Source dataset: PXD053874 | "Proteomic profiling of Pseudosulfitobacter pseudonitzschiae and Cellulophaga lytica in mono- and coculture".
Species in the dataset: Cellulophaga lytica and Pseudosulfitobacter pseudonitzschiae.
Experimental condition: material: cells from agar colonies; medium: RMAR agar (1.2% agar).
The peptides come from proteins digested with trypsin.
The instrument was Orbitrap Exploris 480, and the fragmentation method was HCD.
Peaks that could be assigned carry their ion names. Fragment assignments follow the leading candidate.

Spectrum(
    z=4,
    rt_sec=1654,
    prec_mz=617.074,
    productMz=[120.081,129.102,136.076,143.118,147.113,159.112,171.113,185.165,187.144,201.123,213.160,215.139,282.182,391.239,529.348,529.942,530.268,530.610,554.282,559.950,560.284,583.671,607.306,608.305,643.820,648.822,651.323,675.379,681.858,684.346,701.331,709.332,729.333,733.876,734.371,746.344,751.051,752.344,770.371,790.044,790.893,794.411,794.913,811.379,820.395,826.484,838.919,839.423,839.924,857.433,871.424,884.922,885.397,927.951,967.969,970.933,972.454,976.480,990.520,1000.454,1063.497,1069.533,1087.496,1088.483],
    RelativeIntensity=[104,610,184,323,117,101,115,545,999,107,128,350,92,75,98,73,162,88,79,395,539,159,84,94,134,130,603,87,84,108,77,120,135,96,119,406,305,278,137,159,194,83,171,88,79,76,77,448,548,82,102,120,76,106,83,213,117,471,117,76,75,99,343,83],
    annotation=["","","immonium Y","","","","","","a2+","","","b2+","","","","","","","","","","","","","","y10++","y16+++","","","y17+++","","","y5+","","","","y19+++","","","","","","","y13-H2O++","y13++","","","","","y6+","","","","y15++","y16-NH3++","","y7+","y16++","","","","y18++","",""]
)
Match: TILSVPSKEVDNPLDKNYYNR
Confidence: near certain, 99%
Modifications: none
Molecular formula: C109H173N29O36
Intensity explained: 31%
Protein's organism: Cellulophaga lytica
Observed mass: 2464.267 Da
Order taken from the database: T1-I2, S7-K8, E9-D11, N12-L14, N17-R21